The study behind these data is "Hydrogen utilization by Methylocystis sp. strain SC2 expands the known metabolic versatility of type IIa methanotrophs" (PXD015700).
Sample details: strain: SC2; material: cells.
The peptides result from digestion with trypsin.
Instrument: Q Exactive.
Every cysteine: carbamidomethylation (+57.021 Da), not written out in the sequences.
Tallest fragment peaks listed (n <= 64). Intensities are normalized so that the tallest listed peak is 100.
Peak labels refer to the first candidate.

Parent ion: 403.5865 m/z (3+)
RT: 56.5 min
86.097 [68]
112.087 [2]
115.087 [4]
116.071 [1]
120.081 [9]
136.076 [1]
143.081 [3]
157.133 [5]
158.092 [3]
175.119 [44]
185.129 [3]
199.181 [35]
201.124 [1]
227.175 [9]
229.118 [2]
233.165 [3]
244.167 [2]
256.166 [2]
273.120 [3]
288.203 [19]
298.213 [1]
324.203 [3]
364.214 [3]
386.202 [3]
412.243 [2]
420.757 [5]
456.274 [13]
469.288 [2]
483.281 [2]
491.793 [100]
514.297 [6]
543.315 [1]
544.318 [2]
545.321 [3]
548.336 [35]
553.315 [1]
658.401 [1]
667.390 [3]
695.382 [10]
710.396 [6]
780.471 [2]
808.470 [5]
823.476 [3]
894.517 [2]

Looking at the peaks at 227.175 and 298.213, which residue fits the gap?
Taking the difference yields 71.038, in agreement with alanine (A), residue mass 71.037.

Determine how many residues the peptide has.
Residues: 11.

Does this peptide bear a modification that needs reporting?
No modification to report.

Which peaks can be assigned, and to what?
86.097	Imm-L/I
112.087	Imm-R-NH3
115.087	int(AA-CO)
143.081	int(AA)
157.133	int(LA-CO)
158.092	y1-NH3
175.119	y1
185.129	int(LA)
199.181	a2
227.175	b2
256.166	int(LAA)
288.203	y2
298.213	b3
364.214	y6++
412.243	y7-NH3++
420.757	y7++
456.274	y8++
483.281	y9-NH3++
491.793	y9++
514.297	y4
548.336	y10++
710.396	y6-NH3
823.476	y7-NH3
894.517	y8-NH3

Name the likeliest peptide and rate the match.
LLAALGRPELR [high]

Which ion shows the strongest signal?
The m/z 491.793 peak is y9++, meaning the last 9 residues (AALGRPELR), charge 2+.

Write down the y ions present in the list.
y1, y2, y4, y6, y7, y8, y9 and y10.

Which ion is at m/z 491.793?
m/z 491.793 corresponds to y9++, i.e. the last 9 residues (AALGRPELR), charge 2+.